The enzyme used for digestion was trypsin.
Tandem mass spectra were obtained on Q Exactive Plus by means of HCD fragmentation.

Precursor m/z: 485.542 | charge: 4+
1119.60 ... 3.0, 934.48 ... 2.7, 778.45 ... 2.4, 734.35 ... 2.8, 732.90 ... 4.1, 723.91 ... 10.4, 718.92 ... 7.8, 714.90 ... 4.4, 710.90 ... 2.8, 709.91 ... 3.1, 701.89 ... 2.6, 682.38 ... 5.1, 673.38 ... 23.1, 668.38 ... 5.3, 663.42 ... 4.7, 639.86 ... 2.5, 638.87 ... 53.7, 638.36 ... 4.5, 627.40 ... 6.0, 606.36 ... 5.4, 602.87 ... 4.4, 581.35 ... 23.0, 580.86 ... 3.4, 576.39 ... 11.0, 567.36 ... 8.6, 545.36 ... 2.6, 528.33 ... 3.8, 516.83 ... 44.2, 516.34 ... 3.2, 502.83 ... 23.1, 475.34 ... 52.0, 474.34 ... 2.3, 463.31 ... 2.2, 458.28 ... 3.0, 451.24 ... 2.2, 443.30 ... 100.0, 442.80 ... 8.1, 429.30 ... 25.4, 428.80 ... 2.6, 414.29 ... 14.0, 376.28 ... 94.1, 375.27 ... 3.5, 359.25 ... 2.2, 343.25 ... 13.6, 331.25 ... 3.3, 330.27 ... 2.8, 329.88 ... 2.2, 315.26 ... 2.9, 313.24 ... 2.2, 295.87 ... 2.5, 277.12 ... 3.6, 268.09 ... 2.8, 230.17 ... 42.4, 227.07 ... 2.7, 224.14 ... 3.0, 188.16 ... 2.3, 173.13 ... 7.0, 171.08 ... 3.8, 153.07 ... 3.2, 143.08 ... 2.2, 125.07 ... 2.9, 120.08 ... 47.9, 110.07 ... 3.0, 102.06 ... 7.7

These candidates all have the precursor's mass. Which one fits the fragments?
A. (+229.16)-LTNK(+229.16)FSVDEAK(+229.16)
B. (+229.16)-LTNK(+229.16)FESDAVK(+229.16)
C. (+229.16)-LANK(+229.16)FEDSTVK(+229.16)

The peptide is (+229.16)-LANK(+229.16)FEDSTVK(+229.16) (C). Totals of matched b and y ions: 2 for A, 4 for B and 14 for C.

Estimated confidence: very high
Explained peaks:
443.30,b4 2+
376.28,y1
638.87,b7 2+
475.34,y2
120.08,imm. F
516.83,b5 2+
230.17,cleaved tag
673.38,b8-H2O 2+
581.35,b6 2+
414.29,b2
343.25,b1
576.39,y3
723.91,b9-H2O 2+
102.06,imm. E
682.38,b8 2+
663.42,y4
732.90,b9 2+
528.33,b3
277.12,internal FE
315.26,a1
778.45,y5
359.25,y1-NH3